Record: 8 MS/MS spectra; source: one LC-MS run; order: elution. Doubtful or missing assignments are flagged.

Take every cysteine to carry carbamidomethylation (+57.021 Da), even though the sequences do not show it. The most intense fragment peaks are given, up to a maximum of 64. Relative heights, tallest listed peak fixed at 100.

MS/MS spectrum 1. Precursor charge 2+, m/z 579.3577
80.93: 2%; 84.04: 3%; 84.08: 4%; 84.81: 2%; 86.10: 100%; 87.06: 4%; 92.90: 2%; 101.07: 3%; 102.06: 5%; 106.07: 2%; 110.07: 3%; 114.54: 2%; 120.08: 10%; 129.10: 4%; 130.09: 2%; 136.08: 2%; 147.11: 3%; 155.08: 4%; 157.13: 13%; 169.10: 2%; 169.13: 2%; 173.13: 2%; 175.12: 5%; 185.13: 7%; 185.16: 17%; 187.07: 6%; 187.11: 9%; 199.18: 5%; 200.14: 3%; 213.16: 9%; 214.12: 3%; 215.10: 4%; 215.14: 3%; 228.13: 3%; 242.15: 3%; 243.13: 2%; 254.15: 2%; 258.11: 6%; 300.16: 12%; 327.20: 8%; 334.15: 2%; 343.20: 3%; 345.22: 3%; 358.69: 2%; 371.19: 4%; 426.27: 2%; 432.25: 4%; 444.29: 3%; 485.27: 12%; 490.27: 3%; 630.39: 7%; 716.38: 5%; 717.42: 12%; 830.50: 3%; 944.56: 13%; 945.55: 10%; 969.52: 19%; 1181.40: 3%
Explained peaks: 175.12 [y1 +R], 345.22 [y3 +GL], 444.29 [y4 +V], 630.39 [y6 +SV], 717.42 [y7 +S], 830.50 [y8 +L], 944.56 [y9 +N], 213.16 [b2 +IV], 327.20 [b3 +N], 185.16 [a2], 169.10 [int. SV-H2O], 187.11 [int. SV], 200.14 [int. NL-CO], 214.12 [int. VN], 228.13 [int. NL], 343.20 [int. SVVG], 86.10 [imm. L/I], 87.06 [imm. N]
Rank 1: IVNLSSVVGLR picked at isotope +1
Estimated probability: 0.99
Lower-ranked matches: n/a
Bond coverage: 7 of 10 | Protein: 3-oxoacyl-[acyl-carrier-protein] reductase (fabG, E6MHX2)

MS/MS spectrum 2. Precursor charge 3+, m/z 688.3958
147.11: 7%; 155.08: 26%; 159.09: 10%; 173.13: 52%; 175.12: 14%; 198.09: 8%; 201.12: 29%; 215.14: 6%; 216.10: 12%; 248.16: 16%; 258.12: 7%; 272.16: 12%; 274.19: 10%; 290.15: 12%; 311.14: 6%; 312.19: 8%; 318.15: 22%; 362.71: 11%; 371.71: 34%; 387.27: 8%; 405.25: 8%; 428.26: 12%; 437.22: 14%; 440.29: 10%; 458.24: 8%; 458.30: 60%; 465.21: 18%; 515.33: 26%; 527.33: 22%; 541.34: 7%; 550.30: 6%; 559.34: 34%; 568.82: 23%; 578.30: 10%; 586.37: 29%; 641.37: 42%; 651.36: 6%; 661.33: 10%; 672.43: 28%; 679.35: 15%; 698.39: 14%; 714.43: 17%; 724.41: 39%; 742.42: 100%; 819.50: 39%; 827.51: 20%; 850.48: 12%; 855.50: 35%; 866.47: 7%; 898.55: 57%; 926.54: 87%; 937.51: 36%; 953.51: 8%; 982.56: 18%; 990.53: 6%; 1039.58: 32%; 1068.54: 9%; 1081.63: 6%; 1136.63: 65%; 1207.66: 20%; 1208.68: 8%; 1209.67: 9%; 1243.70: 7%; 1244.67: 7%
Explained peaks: 147.11 [y1 +K], 248.16 [y2 +T], 458.30 [y4 +PL], 559.34 [y5 +T], 672.43 [y6 +I], 819.50 [y7 +F], 982.56 [y8 +Y], 1039.58 [y9 +G], 1136.63 [y10 +P], 568.82 [y10++], 1207.66 [y11 +A], 428.26 [b4], 527.33 [b5 +V], 641.37 [b6 +N], 742.42 [b7 +T], 371.71 [b7++], 855.50 [b8 +I], 926.54 [b9 +A], 440.29 [y4-H2O], 541.34 [y5-H2O], 724.41 [b7-H2O], 362.71 [b7-H2O++], 714.43 [a7], 827.51 [a8], 898.55 [a9], 155.08 [int. PG], 173.13 [int. TV-CO], 198.09 [int. NT-H2O], 201.12 [int. TV], 215.14 [int. IT], 216.10 [int. NT], 272.16 [int. GIT], 311.14 [int. YF], 312.19 [int. ITP], 318.15 [int. PGY], 465.21 [int. PGYF], 578.30 [int. PGYFI], 679.35 [int. PGYFIT]
Rank 1: RGITVNTIAPGYFITPLTK picked at isotope +1
Estimated probability: 0.99
Lower-ranked matches: n/a
Bond coverage: 14 of 18 | Protein: Oxidoreductase, short chain dehydrogenase/reductase family protein (HMP0721_1453, E6MHG8)

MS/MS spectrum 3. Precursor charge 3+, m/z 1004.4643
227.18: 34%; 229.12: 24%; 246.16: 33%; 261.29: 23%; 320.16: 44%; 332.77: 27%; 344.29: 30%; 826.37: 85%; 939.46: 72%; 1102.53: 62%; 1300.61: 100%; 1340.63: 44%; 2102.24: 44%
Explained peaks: 246.16 [y2 +AR], 826.37 [y7], 939.46 [y8 +I], 1102.53 [y9 +Y], 1300.61 [y11 +PT], 320.16 [int. VGY]
Rank 1: GYNPVN[Deamidated]QIVGYVM[Oxidation]SGDPTYITSYNDAR
Estimated probability: 0.25
Lower-ranked matches: GYN[Deamidated]PVNQIVGYVM[Oxidation]SGDPTYITSYNDAR [0.25]; GYNPVNQIVGYVM[Oxidation]SGDPTYITSYNDAR picked at isotope +1 [0.05]; GYNPVNQ[Deamidated]IVGYVM[Oxidation]SGDPTYITSYNDAR [0.05]
The 1 Da shift has two readings: isotope or deamidation.

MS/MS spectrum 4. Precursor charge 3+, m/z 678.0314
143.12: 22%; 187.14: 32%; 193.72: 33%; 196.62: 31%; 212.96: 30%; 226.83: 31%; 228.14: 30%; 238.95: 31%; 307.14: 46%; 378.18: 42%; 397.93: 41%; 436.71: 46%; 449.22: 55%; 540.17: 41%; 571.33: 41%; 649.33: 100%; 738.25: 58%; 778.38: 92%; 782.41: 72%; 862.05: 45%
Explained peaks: 307.14 [y2 +CK], 378.18 [y3 +A], 449.22 [y4 +A], 649.33 [y6 +SL], 778.38 [y7 +E], 143.12 [a2]
Rank 1: LGTNALLVQETIESLAACK picked at isotope +1
Estimated probability: 0.85
Lower-ranked matches: n/a
Bond coverage: 5 of 18 | Protein: phosphoenolpyruvate--glycerone phosphotransferase (HMP0721_0975, E6MG42)

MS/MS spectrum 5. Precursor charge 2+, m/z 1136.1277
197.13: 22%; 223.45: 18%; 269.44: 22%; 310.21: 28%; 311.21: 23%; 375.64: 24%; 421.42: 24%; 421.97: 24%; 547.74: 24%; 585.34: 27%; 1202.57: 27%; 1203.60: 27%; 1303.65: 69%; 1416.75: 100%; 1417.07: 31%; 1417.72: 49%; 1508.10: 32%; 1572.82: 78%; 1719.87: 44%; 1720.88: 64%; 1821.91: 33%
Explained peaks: 1303.65 [y11], 1416.75 [y12 +I], 1572.82 [y14 +GV], 1719.87 [y15 +F], 310.21 [int. IPV], 1720.88 [y15 M+1]
Rank 1: AGIPVLFGVITTENIEQAIER picked at isotope +1
Estimated probability: 0.60
Lower-ranked matches: n/a

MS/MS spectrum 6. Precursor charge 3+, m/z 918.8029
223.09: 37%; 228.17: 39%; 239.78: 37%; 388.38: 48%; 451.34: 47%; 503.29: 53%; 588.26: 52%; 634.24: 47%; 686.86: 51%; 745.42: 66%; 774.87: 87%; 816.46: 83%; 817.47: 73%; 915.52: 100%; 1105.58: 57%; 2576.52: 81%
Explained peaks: 503.29 [y4], 745.42 [y6 +EI], 816.46 [y7 +A], 915.52 [y8 +V], 1105.58 [b10], 634.24 [int. PEYDE]
Rank 1: LVTITNFMNAPEYDEVVAEIIQSR picked at isotope +2
Estimated probability: 0.60
Lower-ranked matches: n/a

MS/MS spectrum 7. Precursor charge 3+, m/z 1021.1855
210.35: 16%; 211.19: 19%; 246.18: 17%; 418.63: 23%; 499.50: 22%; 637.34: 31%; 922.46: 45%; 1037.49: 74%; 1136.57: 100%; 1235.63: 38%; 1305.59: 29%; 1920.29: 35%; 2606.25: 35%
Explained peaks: 637.34 [y5], 922.46 [y8 +AVD], 1037.49 [y9 +D], 1136.57 [y10 +V], 1235.63 [y11 +V]
Rank 1: EKALN[Deamidated]ALNSQVLDDLEAVVDAVDYDAIR picked at isotope +1
Estimated probability: 0.25
Lower-ranked matches: EKALNALN[Deamidated]SQVLDDLEAVVDAVDYDAIR picked at isotope +1 [0.25]; EKALNALNSQ[Deamidated]VLDDLEAVVDAVDYDAIR picked at isotope +1 [0.05]

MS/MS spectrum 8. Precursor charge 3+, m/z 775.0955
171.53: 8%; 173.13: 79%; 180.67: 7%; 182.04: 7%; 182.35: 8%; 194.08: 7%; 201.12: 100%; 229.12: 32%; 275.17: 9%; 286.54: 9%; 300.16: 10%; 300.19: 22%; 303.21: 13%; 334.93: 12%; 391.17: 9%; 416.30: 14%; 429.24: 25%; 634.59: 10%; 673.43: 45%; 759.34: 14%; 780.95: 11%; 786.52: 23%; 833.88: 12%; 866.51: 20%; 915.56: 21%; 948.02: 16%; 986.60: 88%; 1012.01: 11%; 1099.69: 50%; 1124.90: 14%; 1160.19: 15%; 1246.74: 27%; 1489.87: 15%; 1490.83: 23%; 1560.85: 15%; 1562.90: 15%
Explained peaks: 303.21 [y2 +KR], 416.30 [y3 +I], 673.43 [y6 +ASV], 786.52 [y7 +I], 915.56 [y8 +E], 986.60 [y9 +A], 1099.69 [y10 +I], 1246.74 [y11 +F], 1489.87 [y13 +DQ], 1560.85 [y14 +A], 780.95 [y14++], 201.12 [b2 +SI], 300.19 [b3 +V], 429.24 [b4 +E], 173.13 [a2], 229.12 [int. VE], 300.16 [int. LAD]
Rank 1: SIVEYGLADQFIAEIASVIKR picked at isotope +1
Estimated probability: 0.98
Lower-ranked matches: n/a
Bond coverage: 13 of 20 | Protein: Fructose-1,6-bisphosphatase class 3 (fbp, E6MHN4)

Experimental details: The study's record names Anaerostipes caccae and Pseudoramibacter alactolyticus. Conditions of this sample: material: cells; time: mid-exponential phase. Proteins were subjected to digestion with trypsin. Which instrument and fragmentation? Q Exactive and HCD.